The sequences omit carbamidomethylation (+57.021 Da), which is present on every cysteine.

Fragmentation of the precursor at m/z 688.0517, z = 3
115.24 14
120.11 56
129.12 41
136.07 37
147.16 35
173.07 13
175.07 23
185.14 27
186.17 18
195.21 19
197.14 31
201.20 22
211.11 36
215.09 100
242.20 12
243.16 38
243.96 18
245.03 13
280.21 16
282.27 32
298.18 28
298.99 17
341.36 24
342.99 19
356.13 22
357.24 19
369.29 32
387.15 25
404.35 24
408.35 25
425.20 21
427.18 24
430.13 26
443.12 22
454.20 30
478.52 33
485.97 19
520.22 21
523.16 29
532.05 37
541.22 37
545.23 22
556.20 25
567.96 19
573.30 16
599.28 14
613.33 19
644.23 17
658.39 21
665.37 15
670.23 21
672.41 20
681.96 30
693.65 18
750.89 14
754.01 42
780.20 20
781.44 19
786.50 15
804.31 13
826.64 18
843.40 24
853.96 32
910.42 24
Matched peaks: [(129.12, "y1-H2O"), (136.07, "imm(Y)"), (147.16, "y1"), (215.09, "a2"), (242.20, "y2-H2O"), (243.16, "b2"), (356.13, "b3"), (425.20, "b4-H2O"), (430.13, "y4"), (443.12, "b4"), (545.23, "y5"), (556.20, "b5"), (658.39, "y6"), (754.01, "y13^2"), (786.50, "y7"), (843.40, "y8"), (853.96, "y15^2"), (910.42, "y16^2 or b8-NH3")]
Suggested sequence: ELLSLKNEYEGKLDGLIK, 99%
Matched intensity: 35%
Cleavages seen: 10 of 17
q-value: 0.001
Order not shown by the fragments: E1-L2, K6-E10, G15-I17

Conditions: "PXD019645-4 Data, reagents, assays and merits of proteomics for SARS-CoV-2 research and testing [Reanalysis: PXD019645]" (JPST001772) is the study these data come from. The proteins had been digested by trypsin. The instrument was Orbitrap Fusion Lumos. Fragment m/z values are accurate only to about 0.5.